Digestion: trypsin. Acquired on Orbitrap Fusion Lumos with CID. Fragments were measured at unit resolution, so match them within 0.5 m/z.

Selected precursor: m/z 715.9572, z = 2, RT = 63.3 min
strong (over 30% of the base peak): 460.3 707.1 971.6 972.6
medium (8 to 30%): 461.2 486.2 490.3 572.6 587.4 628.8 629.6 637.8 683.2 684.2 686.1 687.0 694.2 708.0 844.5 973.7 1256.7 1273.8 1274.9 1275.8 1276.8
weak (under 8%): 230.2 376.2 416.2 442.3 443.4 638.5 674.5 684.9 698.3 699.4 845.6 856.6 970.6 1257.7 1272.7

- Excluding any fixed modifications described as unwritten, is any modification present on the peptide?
  Yes; a TMT 6/10/11-plex tag on the N-terminus and a TMT 6/10/11-plex tag on K1.

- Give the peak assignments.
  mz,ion
460.3,y4+
674.5,y6+
844.5,y8+
587.4,b1+
856.6,b4+
971.6,b5+
486.2,b5++
572.6,b7++
1256.7,b8+
628.8,b8++
442.3,y4-H2O+
443.4,y4-NH3+
707.1,parent-H2O++
461.2,y4+ M+1
845.6,y8+ M+1
972.6,b5+ M+1
1257.7,b8+ M+1

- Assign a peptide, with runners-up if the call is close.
  (tmt)-K(tmt)GLVDTALR (99%)